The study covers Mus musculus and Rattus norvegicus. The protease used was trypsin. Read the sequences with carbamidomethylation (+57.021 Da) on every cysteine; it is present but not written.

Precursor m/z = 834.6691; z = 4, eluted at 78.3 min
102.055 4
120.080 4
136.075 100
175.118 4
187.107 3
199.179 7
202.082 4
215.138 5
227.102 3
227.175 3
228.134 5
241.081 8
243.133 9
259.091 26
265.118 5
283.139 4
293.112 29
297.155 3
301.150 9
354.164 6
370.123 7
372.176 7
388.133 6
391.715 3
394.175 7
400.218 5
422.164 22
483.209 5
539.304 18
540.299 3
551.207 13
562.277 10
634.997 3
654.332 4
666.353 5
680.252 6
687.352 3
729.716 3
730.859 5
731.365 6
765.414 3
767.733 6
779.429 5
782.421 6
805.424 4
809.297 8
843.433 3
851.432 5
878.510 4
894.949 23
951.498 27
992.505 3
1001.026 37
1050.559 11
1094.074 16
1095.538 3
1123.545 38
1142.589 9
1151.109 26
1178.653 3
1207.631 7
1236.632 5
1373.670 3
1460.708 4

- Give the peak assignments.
  immonium E = 102.055, immonium F = 120.080, immonium Y = 136.075, y1 = 175.118, SV internal = 187.107, LI-CO internal = 199.179, NS internal = 202.082, EL-CO internal = 215.138, PE internal = 227.102, LI internal = 227.175, IN internal = 228.134, EE-H2O internal = 241.081, EL internal = 243.133, EE internal = 259.091, YE-CO internal = 265.118, NSV-H2O internal = 283.139, YE internal = 293.112, NSV internal = 301.150, EEL-H2O internal = 354.164, EEE-H2O internal = 370.123, EEL internal = 372.176, EEE internal = 388.133, y6++ = 391.715, a3 = 394.175, NSVV internal = 400.218, b3 = 422.164, y4 = 539.304, y4 M+1 = 540.299, b4 = 551.207, y9++ = 562.277, y5 = 654.332, b5 = 680.252, y11++ = 687.352, y19+++ = 729.716, y12++ = 730.859, y12++ M+1 = 731.365, y20+++ = 767.733, y6 = 782.421, y21+++ = 805.424, b6 = 809.297, y14++ = 851.432, y15++ = 894.949, y16++ = 951.498, y17-NH3++ = 992.505, y17++ = 1001.026, y19++ = 1094.074, y9 = 1123.545, y20-NH3++ = 1142.589, y20++ = 1151.109, y21++ = 1207.631, y10 = 1236.632, y11 = 1373.670, y12 = 1460.708

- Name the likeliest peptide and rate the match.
  (pyro)-QFYEEELINSVVISQLSHIPEDKDHQVR
Reliability: 0.99